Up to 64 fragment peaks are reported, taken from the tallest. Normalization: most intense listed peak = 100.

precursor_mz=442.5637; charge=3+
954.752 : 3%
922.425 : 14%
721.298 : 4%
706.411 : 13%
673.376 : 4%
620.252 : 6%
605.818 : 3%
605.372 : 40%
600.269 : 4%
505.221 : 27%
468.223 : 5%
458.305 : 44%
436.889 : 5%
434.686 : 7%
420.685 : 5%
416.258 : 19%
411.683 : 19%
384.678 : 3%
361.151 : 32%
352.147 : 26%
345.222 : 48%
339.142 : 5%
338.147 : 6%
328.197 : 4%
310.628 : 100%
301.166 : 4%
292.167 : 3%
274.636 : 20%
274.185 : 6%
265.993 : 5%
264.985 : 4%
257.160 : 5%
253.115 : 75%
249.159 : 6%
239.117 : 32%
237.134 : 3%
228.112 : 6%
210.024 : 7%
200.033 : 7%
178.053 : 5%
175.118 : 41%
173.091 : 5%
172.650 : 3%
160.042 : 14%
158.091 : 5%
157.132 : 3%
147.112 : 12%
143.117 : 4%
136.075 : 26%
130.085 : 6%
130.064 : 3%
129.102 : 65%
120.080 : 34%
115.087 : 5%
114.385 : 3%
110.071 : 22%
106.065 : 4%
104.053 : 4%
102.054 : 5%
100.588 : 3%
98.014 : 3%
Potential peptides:
1) NRD[-18.0106]HDTFLAVR, probability 85%
Modifications: dehydration on D3
Calculated mass: 1324.6636 Da
Precursor error: +4.2 ppm
Explained intensity: 58%
Cleavages seen: 7 of 10
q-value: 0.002
Order not shown by the fragments: N1-H4
Labelled peaks: Imm-H at 110.071, Imm-F at 120.080, y1-NH3 at 158.091, y1 at 175.118, b4 2+ at 253.115, y2-NH3 at 257.160, y2 at 274.185, b5 2+ at 310.628, y3-NH3 at 328.197, y3 at 345.222, b6-H2O 2+ at 352.147, b6 2+ at 361.151, b7 2+ at 434.686, y4 at 458.305, b4 at 505.221, y5 at 605.372, b5 at 620.252, b6 at 721.298

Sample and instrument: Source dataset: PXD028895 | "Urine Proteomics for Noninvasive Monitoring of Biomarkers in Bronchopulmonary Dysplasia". The sample was prepared from Homo sapiens. Enzymatic digestion was performed using trypsin. The measurements used Q Exactive as the mass spectrometer and HCD for fragmentation.